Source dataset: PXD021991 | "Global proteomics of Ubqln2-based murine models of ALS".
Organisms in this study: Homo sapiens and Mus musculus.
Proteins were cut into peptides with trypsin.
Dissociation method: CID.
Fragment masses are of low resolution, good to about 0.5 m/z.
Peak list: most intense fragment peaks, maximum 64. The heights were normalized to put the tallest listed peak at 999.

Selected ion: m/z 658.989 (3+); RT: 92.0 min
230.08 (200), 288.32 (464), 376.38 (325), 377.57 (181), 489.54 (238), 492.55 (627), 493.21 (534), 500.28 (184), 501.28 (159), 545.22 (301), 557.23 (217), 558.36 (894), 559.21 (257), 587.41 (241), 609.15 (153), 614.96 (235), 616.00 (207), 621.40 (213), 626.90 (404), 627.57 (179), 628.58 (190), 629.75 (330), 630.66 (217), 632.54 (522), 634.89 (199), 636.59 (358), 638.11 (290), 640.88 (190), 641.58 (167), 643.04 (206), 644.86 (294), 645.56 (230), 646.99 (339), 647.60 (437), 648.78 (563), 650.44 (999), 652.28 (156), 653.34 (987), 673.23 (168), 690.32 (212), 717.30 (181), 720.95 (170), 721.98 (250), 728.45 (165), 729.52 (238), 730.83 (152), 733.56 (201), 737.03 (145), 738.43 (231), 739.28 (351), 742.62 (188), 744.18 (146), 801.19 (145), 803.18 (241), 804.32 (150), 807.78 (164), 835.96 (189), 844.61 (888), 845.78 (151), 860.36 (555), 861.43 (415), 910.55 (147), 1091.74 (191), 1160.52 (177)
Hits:
1) [TMT6plex]-FHLDQNMGSSEPDLR - 99%
Calculated mass: 1973.9468 Da
Source protein: Protein WWC2 (Wwc2, Q6NXJ0)
Species: Mus musculus
Neutral mass: 1973.945 Da
Peak annotations:
- 288.32: y2
- 493.21: b6(2+)
- 500.28: y4
- 558.36: b7(2+)
- 621.40: b9-H2O(2+)
- 653.34: precursor-H2O(3+)
- 729.52: b11-H2O(2+)
- 738.43: b11(2+)
- 803.18: y7
- 804.32: y7 13C
- 844.61: b13(2+)
- 860.36: y8